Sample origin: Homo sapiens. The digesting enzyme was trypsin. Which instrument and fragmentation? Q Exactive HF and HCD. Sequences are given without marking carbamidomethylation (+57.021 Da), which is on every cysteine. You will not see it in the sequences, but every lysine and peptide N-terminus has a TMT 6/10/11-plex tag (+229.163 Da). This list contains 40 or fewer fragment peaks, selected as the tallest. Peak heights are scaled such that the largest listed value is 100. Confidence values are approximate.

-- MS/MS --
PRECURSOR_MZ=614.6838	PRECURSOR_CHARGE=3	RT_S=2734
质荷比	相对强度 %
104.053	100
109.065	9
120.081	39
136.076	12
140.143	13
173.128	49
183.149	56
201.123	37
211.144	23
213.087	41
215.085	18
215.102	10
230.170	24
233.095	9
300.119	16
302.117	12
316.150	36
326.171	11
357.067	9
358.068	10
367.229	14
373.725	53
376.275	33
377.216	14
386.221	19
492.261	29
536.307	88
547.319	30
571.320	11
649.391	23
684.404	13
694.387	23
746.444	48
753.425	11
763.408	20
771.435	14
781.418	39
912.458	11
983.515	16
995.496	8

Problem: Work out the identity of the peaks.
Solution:
- F immonium, 120.08
- int. LS-CO, 173.13
- int. LP-CO, 183.15
- int. LS, 201.12
- int. LP, 211.14
- int. PD, 213.09
- whole tag, 230.17
- int. SPD, 300.12
- int. PDL, 326.17
- b1, 367.23
- y4²⁺, 373.73
- y1, 376.28
- b5-H2O²⁺, 377.22
- b5²⁺, 386.22
- b7²⁺, 492.26
- y2, 536.31
- b3, 571.32
- y3, 649.39
- b4, 684.40
- y4, 746.44
- b5-H2O, 753.43
- b5, 771.44
- b7, 983.52

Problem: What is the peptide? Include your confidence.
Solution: HFGLSPDLPICK [99%]